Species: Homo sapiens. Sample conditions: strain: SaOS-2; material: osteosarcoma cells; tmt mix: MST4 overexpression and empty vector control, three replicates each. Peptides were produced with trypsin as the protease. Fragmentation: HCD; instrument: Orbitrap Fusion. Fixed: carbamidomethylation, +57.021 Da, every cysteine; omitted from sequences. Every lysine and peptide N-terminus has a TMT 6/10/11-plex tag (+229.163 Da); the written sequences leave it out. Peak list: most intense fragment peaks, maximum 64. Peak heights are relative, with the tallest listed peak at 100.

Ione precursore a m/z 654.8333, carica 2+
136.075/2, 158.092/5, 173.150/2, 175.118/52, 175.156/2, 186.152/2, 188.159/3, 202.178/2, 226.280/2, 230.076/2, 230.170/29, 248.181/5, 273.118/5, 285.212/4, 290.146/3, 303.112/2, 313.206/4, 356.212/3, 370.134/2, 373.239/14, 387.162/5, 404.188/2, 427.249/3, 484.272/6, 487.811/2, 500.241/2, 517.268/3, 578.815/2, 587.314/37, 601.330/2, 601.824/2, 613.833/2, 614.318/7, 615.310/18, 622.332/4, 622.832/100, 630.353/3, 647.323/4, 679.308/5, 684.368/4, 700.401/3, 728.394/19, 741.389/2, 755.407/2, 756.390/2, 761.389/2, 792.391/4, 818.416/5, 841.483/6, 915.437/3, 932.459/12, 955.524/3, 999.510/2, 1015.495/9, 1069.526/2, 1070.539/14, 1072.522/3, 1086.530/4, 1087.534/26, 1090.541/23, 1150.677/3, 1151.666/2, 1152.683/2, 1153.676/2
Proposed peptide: M[Oxidation]NGMLLNDR (99%)
Modified residues: oxidation on M1; Elemental formula: C50[13C]4H94N15[15N]O17S2; Precursor mass error: -0.6 ppm; Share of listed intensity explained: 61%; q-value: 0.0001; Order taken from the database: none
What each peak is: 622.832 parent-CH4SO 2+, 175.118 y1, 230.170 intact tag, 728.394 b5-CH4SO, 615.310 b4-CH4SO, 1070.539 b8-CH4SO, 932.459 y8, 841.483 b6-CH4SO, 484.272 b3-CH4SO, 818.416 y7, 158.092 y1-NH3, 387.162 y3-NH3, 679.308 b4, 273.118 y2-NH3, 792.391 b5, 427.249 b2-CH4SO, 915.437 y8-NH3, 955.524 b7-CH4SO, 290.146 y2, 630.353 y5, 517.268 y4, 404.188 y3, 761.389 y6, 303.112 internal-NGM, 500.241 y4-NH3